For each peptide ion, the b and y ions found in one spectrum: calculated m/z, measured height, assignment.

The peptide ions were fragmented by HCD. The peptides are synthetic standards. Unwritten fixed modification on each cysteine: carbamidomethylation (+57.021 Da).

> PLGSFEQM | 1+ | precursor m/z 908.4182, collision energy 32
150.058	15 y1
211.144	60 b2
268.166	87 b3
278.117	46 y2
355.198	100 b4
407.159	12 y3
502.266	43 b5
554.228	7 y4
631.309	75 b6
698.281	7 y6
759.367	42 b7
811.365	8 y7

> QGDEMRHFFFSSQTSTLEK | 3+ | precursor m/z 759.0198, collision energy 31
147.113	48 y1
186.087	5 b2
276.155	32 y2
389.239	19 y3
427.682	23 b7²⁺
490.287	19 y4
501.217	48 b8²⁺
574.751	38 b9²⁺
577.319	28 y5
648.285	17 b10²⁺
678.367	38 y6
717.298	19 b6
735.317	15 b12²⁺
799.346	5 b13²⁺
806.425	21 y7
849.870	6 b14²⁺
854.357	37 b7
893.457	49 y8
923.451	8 y15²⁺
980.490	100 y9
987.973	7 y16²⁺
1045.486	7 y17²⁺
1073.997	19 y18²⁺
1127.558	71 y10
1274.626	36 y11

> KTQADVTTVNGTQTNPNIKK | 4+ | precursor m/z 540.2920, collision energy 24
147.113	2 y1
272.640	3 b5²⁺
275.208	3 y2
300.197	3 y5²⁺
322.174	2 b6²⁺
358.208	2 b3
372.698	12 b7²⁺
405.554	3 y11³⁺
407.743	2 y7²⁺
423.222	1 b8²⁺
429.246	2 b4
438.577	7 y12³⁺
471.772	2 y8²⁺
472.260	8 y13³⁺
472.756	1 b9²⁺
505.942	10 y14³⁺
522.296	5 y9²⁺
544.273	28 b5
550.807	26 y10²⁺
599.388	7 y5
607.828	100 y11²⁺
643.341	33 b6
657.362	42 y12²⁺
707.886	55 y13²⁺
713.430	3 y6
744.389	10 b7
758.410	25 y14²⁺
807.944	1 y15²⁺
814.478	4 y7
845.436	14 b8
942.537	2 y8
944.505	2 b9

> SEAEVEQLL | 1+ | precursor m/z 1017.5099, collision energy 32
132.102	13 y1
217.082	40 b2
245.186	11 y2
288.119	62 b3
373.245	6 y3
417.162	100 b4
516.230	45 b5
645.273	25 b6
773.331	14 b7
886.415	13 b8

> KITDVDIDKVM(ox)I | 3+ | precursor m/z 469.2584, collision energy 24
132.102	12 y1
242.186	3 b2
279.137	7 y2
279.168	2 b5²⁺
336.682	7 b6²⁺
343.234	3 b3
367.709	16 y6²⁺
378.206	5 y3
393.224	2 b7²⁺
425.223	3 y7²⁺
458.261	36 b4
506.301	10 y4
514.785	2 b9²⁺
557.329	38 b5
564.319	20 b10²⁺
621.328	96 y5
637.837	28 b11²⁺
672.356	100 b6
734.412	31 y6
785.440	5 b7
849.439	15 y7
900.467	3 b8
1028.562	2 b9

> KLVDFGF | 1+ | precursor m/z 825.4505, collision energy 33
166.086	7 y1
223.108	24 y2
242.186	22 b2
341.255	90 b3
370.176	33 y3
456.282	100 b4
485.203	8 y4
584.271	11 y5
603.350	83 b5
660.372	16 b6

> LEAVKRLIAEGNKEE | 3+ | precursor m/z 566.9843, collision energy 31
148.060	13 y1
243.134	47 b2
277.103	3 y2
314.171	17 b3
405.198	7 y3
462.305	7 b8²⁺
562.345	3 b10²⁺
576.262	10 y5
579.809	7 y10²⁺
590.856	13 b11²⁺
643.857	23 y11²⁺
647.878	10 b12²⁺
693.391	23 y12²⁺
705.305	7 y6
711.925	20 b13²⁺
728.910	100 y13²⁺
793.431	33 y14²⁺
810.520	3 b7

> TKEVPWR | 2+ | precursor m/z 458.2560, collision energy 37
175.119	31 y1
229.634	2 b4²⁺
230.150	15 b2
359.193	12 b3
361.198	5 y2
407.732	3 y6²⁺
458.251	67 y3
557.319	51 y4
686.362	100 y5
814.457	3 y6

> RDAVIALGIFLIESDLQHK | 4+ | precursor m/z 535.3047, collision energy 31
147.113	8 y1
278.166	3 b5²⁺
284.172	9 y2
313.685	14 b6²⁺
343.172	14 b3
398.737	5 b8²⁺
412.230	6 y3
442.241	82 b4
485.254	15 y8²⁺
525.314	9 y4
541.796	14 y9²⁺
555.325	71 b5
615.330	30 y10²⁺
626.362	100 b6
640.341	3 y5
671.872	5 y11²⁺
700.383	33 y12²⁺
727.373	28 y6
739.446	6 b7
756.925	10 y13²⁺
792.443	9 y14²⁺
796.468	23 b8
856.416	54 y7
909.552	3 b9
969.500	47 y8
1082.584	20 y9
1229.652	10 y10

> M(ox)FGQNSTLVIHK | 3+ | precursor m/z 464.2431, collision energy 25
147.113	17 y1
248.666	6 y4²⁺
284.172	42 y2
295.111	21 b2
305.208	18 y5²⁺
352.133	6 b3
355.732	11 y6²⁺
397.256	47 y3
399.248	12 y7²⁺
456.269	16 y8²⁺
480.191	17 b4
496.324	86 y4
520.298	7 y9²⁺
548.809	54 y10²⁺
594.234	27 b5
609.408	100 y5
622.343	19 y11²⁺
681.266	9 b6
710.456	51 y6
782.314	7 b7
797.488	12 y7
895.398	2 b8
911.531	10 y8
1107.550	1 b10

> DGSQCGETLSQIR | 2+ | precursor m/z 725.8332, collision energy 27
173.056	11 b2
175.119	19 y1
260.088	12 b3
288.203	14 y2
388.146	12 b4
416.262	15 y3
503.294	52 y4
532.264	8 y9²⁺
548.177	15 b5
596.293	15 y10²⁺
605.198	3 b6
616.378	24 y5
639.809	8 y11²⁺
717.425	54 y6
734.241	8 b7
835.289	4 b8
846.468	19 y7
903.489	97 y8
948.373	4 b9
1063.520	100 y9
1191.579	7 y10

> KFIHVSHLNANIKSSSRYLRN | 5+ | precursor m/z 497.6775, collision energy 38
133.061	55 y1
370.872	6 y9³⁺
383.217	9 b10³⁺
389.255	9 b3
402.246	12 y3
421.232	6 b11³⁺
425.240	6 b7²⁺
448.241	21 y7²⁺
481.782	6 b8²⁺
491.757	100 y8²⁺
508.274	9 y13³⁺
526.314	30 b4
538.804	21 b9²⁺
555.804	91 y9²⁺
565.309	21 y4
574.322	21 b10²⁺
591.655	18 y15³⁺
612.346	48 y10²⁺
620.666	21 y16³⁺
631.344	21 b11²⁺
669.368	36 y11²⁺
704.886	64 y12²⁺
761.908	79 y13²⁺
818.450	45 y14²⁺
930.495	24 y16²⁺

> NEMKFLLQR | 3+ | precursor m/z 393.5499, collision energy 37
175.119	59 y1
208.634	3 y3²⁺
244.093	8 b2
303.178	84 y2
375.133	4 b3
402.758	3 y6²⁺
416.262	100 y3
529.346	41 y4
650.297	3 b5
676.414	53 y5
804.509	7 y6

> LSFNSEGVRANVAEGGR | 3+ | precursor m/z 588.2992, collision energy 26
201.123	17 b2
289.162	3 y3
418.204	3 y4
462.235	3 b4
465.249	7 y9²⁺
489.242	7 y5
514.783	2 y10²⁺
543.294	24 y11²⁺
588.310	24 y6
607.815	19 y12²⁺
637.828	1 b12²⁺
651.331	48 y13²⁺
702.353	1 y7
708.353	62 y14²⁺
773.390	13 y8
781.887	100 y15²⁺
825.403	85 y16²⁺